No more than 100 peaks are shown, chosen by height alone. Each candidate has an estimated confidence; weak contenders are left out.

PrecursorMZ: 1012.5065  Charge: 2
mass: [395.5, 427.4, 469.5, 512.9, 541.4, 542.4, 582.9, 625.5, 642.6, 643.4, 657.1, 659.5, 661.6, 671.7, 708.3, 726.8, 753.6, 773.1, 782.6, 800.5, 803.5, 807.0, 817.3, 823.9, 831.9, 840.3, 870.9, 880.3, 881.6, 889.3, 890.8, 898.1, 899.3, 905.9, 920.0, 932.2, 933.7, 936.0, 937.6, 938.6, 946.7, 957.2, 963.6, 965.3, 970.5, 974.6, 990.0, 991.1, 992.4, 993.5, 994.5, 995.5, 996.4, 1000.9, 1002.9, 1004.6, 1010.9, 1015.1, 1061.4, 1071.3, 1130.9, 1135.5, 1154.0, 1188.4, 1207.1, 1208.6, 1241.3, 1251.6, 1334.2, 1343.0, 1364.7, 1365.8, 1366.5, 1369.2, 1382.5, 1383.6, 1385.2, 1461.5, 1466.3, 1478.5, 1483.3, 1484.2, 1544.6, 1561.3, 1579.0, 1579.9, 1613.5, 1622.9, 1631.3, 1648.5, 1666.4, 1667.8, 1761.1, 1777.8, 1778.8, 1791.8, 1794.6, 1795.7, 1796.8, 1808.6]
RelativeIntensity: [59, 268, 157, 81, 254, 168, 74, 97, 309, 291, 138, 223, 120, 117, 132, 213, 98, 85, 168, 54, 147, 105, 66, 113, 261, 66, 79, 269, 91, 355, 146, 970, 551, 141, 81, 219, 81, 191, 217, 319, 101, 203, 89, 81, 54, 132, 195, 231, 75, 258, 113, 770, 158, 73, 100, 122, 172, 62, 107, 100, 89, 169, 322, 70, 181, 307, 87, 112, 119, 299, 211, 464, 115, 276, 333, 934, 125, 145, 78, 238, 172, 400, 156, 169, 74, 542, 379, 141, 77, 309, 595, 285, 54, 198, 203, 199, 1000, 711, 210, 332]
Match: SKPVETPPEQNGTLTSQPN
Confidence in the match: very high, 99%
Mods: none
Precursor error: +6.2 ppm
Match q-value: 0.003
Species: Homo sapiens
Cleavage: one end was not made by the enzyme
Annotated peaks: [(541.4, "b5"), (817.3, "y8"), (898.1, "b17²⁺"), (965.3, "b9"), (1188.4, "y11"), (1365.8, "b13"), (1382.5, "y13"), (1461.5, "b14-NH3"), (1478.5, "b14"), (1483.3, "y14"), (1579.9, "b15"), (1777.8, "b17-NH3"), (1778.8, "b17-NH3 isotope"), (1791.8, "y17-NH3"), (1794.6, "b17"), (1795.7, "b17 isotope"), (1808.6, "y17")]

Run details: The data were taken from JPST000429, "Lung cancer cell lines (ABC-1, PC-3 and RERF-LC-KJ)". Sample from Homo sapiens. Experimental condition: strain: RERF-LC-KJ; material: cells; health: lung adenocarcinoma. Proteins were proteolysed with trypsin. Run on LTQ Orbitrap, fragmented with CID. Fragments were measured at unit resolution, so match them within 0.5 m/z.